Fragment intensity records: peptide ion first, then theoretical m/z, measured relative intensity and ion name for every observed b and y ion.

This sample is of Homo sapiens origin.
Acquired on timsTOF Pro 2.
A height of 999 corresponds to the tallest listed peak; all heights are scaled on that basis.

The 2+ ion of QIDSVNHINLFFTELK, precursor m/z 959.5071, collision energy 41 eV
637.356/820 y5
657.320/403 b6
784.424/343 y6
897.508/999 y7
1011.551/656 y8
1021.506/477 b9
1375.737/745 y11

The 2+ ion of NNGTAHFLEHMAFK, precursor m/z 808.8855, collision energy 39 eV
294.181/999 y2
365.218/638 y3
387.162/579 b4
496.259/319 y4
595.258/504 b6
633.318/604 y5
742.327/336 b7
855.411/302 b8
875.444/76 y7
984.453/302 b9
1022.513/378 y8
1121.512/185 b10
1159.572/168 y9
1230.609/218 y10
1252.553/512 b11

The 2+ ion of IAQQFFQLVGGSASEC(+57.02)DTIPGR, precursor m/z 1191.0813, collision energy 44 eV
329.193/453 y3
442.277/765 y4
543.325/578 y5
588.314/905 b5
658.352/140 y6
863.441/702 b7
976.525/765 b8
1075.594/999 b9
1105.494/297 y10
1192.526/890 y11
1306.569/656 y13
1405.638/687 y14

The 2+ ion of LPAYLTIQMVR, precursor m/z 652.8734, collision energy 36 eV
211.144/113 b2
282.181/304 b3
405.228/330 y3
445.245/400 b4
533.286/382 y4
558.329/287 b5
646.370/156 y5
659.376/195 b6
747.418/999 y6
860.502/413 y7
900.519/100 b8
1023.566/543 y8
1094.603/256 y9
1191.655/130 y10

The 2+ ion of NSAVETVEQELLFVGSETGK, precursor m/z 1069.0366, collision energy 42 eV
372.188/135 b4
434.225/89 y4
501.230/188 b5
521.257/149 y5
578.278/999 y6
602.278/113 b6
677.346/308 y7
701.346/202 b7
824.415/450 y8
830.389/181 b8
937.499/184 y9
1050.583/149 y10
1087.490/35 b10
1179.626/39 y11
1307.684/71 y12
1313.658/397 b12
1436.727/110 y13
1460.727/32 b13
1535.795/156 y14
1559.795/152 b14

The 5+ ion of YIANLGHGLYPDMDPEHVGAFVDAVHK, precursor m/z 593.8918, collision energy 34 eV
284.172/429 y2
348.192/487 b3
383.240/611 y3
408.224/405 y7++
569.304/644 y5
575.319/743 b5
590.317/999 y11++
600.314/685 b11++
657.828/413 b12++
668.373/652 y6
703.365/768 y13++
815.441/297 y7
826.398/694 y15++
826.421/619 b8
883.912/206 y16++
886.478/83 y8
932.438/512 y17++
939.505/363 b9
943.500/471 y9
1013.970/520 y18++
1040.483/206 b19++
1042.568/272 y10
1102.568/677 b10
1179.627/83 y11
1196.063/413 y22++
1256.584/586 b23++
1308.670/330 y12

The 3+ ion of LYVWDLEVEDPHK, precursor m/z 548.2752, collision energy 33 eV
277.155/796 b2
381.224/999 y3
496.251/509 y4
625.294/370 y5
677.329/435 b5
724.362/527 y6
790.413/185 b6
853.405/204 y7
966.489/601 y8
1081.516/527 y9
1267.595/426 y10

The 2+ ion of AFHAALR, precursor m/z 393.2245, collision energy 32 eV
356.172/999 b3
359.240/804 y3
427.209/620 b4
430.277/941 y4
567.336/379 y5

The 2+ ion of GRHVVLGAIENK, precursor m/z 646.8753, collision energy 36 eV
261.156/317 y2
390.198/999 y3
450.257/547 b4
503.282/190 y4
549.326/412 b5
631.341/571 y6
662.410/761 b6
719.431/373 b7
744.425/341 y7
790.468/785 b8
903.552/516 b9
1032.595/404 b10
1079.621/182 y10
1146.638/420 b11

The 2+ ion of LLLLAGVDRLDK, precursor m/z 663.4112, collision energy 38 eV
227.175/194 b2
340.259/318 b3
453.344/308 b4
524.381/200 b5
531.325/139 y4
581.402/136 b6
646.352/259 y5
745.420/136 y6
802.442/231 y7
873.479/999 y8
951.599/59 b9
986.563/268 y9
1099.647/210 y10
1212.731/89 y11

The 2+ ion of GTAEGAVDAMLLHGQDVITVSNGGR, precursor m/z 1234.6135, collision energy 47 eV
490.237/999 y5
586.283/777 b7
589.305/143 y6
902.505/190 y9
1339.671/745 y13